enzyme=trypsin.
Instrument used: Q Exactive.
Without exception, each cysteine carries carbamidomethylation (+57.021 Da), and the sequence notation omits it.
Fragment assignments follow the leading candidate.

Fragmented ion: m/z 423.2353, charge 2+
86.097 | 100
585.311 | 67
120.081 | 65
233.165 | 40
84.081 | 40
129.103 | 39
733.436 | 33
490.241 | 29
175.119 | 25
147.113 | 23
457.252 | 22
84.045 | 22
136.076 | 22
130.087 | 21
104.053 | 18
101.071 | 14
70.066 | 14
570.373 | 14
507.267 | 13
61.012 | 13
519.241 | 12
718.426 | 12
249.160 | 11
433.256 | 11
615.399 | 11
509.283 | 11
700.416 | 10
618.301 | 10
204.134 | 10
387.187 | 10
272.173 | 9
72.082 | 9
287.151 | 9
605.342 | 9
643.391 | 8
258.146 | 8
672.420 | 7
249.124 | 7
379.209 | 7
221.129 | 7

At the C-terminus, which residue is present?
The residue is arginine (R).

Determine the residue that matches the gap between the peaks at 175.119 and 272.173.
The gap amounts to 97.054; the matching residue is proline (P) at residue mass 97.053.

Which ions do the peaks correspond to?
immonium P (70.066), immonium Q-NH3 (84.045), immonium L/I (86.097), immonium Q (101.071), immonium F (120.081), y1 (175.119), a2 (233.165), y2 (272.173), y4 (457.252), y5 (585.311)

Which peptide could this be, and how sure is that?
FIQANPR, probable
Likely interfering peptide: LYRPLGK/2 at m/z 423.76, with y1 (147.113), y2 (204.134), b3 (433.256), y5 (570.373), b5 (643.391), b6 (700.416), y6 (733.436)